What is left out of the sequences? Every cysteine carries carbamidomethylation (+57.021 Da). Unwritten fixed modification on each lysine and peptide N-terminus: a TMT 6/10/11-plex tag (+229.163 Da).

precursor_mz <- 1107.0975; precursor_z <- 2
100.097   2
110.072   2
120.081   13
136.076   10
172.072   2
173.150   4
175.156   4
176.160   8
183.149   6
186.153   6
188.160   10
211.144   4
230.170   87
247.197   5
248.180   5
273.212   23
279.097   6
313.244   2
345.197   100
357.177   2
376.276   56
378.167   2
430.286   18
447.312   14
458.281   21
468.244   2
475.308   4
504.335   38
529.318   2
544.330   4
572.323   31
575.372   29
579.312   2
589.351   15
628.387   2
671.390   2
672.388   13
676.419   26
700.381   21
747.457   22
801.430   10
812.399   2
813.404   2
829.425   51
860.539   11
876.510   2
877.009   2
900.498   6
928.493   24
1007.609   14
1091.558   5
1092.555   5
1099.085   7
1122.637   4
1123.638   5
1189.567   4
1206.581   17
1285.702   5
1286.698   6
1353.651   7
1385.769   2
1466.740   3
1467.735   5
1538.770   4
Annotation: {"b1": 345.197, "intact tag": 230.170, "y1": 376.276, "b5": 829.425, "y3": 504.335, "b3": 572.323, "y4": 575.372, "y5": 676.419, "b6": 928.493, "y6": 747.457, "b2": 458.281, "b4": 700.381, "a2": 430.286, "b8": 1206.581, "y8": 1007.609, "y2": 447.312, "F immonium": 120.081, "a4": 672.388, "y7": 860.539, "a5": 801.430, "Y immonium": 136.076, "b9": 1353.651, "y10 isotope": 1286.698, "a6": 900.498, "internal YN[Deamidated]": 279.097, "y10": 1285.702, "y9 isotope": 1123.638, "b10 isotope": 1467.735, "b7 isotope": 1092.555, "b7": 1091.558, "b8-NH3": 1189.567, "a3": 544.330, "y9": 1122.637, "b10": 1466.740, "internal VYN[Deamidated]": 378.167, "b5-NH3": 812.399, "internal QEV": 357.177}
Candidate: DINQEVYN[Deamidated]FLATAGAK (near certain)
Elemental formula: C94[13C]8H159N21[15N]2O31
Monoisotopic mass: 2212.1781 Da
Error: +1.0 ppm
Matched intensity: 84%
Bonds covered: 15 of 15
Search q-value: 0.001
Source protein: Aconitate hydratase, mitochondrial (Aco2, Q99KI0)
Protein's organism: Mus musculus
Precursor neutral mass: 2212.180 Da

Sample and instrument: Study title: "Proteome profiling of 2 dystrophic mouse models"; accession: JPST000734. Sampled organism(s): Mus musculus. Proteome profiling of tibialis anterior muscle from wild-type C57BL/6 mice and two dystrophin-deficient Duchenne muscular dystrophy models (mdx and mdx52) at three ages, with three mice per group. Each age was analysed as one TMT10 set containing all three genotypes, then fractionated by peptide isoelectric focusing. Experimental condition: strain: C57BL/6 background; material: tibialis anterior muscle; health: mixed: healthy and Duchenne muscular dystrophy models; time: 16 weeks of age; multiplexed genotypes: wild type, mdx, mdx52 (3 mice each); fraction: IEF fraction 15. Digestion enzyme: trypsin. Acquisition details: instrument Q Exactive, fragmentation HCD.